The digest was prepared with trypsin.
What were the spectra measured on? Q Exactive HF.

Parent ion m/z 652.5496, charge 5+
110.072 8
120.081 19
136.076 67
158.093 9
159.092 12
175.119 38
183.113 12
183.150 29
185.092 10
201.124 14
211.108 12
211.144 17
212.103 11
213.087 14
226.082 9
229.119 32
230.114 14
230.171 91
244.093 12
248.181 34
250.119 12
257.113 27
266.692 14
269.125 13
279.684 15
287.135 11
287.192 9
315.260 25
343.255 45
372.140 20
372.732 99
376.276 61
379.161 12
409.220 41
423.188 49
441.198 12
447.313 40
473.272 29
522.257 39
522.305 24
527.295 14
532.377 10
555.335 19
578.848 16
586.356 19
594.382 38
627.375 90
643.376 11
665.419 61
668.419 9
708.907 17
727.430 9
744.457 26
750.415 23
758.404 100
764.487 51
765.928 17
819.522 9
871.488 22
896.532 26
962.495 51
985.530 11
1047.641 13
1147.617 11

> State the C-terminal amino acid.
Lysine, i.e. K.

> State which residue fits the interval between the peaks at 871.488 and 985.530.
The peaks are 114.042 apart, matching asparagine (N) with residue mass 114.043.

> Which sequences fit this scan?
(+229.16)-GWIGDINETQGTQVNYPILADPDRK(+229.16)
Conf.: 99%

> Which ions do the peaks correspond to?
b5 = 758.404, y4++ = 372.732, whole tag = 230.171, y9++ = 627.375, imm Y = 136.076, y1 = 376.276, b2 = 473.272, y4 = 744.457, y7++ = 522.305, b6 = 871.488, b3 = 586.356, y11++ = 765.928, y10++ = 708.907, y8++ = 578.848, y2++ = 266.692, int. TQG-H2O = 269.125, imm W = 159.092, b4 = 643.376, b7 = 985.530, int. TQG = 287.135, y2 = 532.377, b1 = 287.192, y4-NH3 = 727.430
Looks chimeric with: (+229.16)-LPDLIDYAR (2+, m/z 652.87): y1 = 175.119, y3 = 409.220, b3 = 555.335, b4 = 668.419, y6 = 750.415, b6 = 896.532, y8 = 962.495